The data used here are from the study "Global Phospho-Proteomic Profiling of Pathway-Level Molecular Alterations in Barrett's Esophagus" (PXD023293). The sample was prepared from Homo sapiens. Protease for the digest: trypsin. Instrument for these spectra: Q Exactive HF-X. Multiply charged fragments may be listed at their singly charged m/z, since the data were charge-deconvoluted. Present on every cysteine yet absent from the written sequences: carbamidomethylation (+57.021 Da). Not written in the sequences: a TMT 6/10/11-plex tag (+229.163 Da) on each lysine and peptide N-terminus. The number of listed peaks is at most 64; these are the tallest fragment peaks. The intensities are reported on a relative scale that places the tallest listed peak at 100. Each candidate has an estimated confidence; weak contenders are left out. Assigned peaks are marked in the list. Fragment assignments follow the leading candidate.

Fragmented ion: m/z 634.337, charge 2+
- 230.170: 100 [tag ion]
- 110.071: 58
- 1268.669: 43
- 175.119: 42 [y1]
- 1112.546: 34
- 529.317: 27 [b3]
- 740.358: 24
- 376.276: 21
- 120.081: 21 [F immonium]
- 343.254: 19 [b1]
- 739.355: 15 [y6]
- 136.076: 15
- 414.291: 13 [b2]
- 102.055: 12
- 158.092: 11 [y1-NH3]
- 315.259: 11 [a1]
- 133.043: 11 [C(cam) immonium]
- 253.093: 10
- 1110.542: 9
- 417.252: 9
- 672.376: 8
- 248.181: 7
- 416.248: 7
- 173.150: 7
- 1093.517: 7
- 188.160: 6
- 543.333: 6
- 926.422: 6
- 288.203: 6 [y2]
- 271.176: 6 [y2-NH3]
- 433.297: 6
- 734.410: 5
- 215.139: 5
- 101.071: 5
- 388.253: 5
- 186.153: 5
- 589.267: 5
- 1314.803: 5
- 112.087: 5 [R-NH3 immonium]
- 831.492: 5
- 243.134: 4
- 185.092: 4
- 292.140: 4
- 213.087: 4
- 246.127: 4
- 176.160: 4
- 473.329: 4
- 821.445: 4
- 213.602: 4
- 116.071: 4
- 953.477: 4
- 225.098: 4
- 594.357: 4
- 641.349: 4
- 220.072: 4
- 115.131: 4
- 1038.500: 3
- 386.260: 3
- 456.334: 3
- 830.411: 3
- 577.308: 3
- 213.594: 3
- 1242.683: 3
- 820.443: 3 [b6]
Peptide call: LADFGSCLR
Confidence: 0.99
Modifications: only the fixed ones
Calculated monoisotopic mass: 1266.6593 Da
Backbone bonds with an ion: 6 of 8
Taxon: Homo sapiens
Measured neutral mass: 1266.659 Da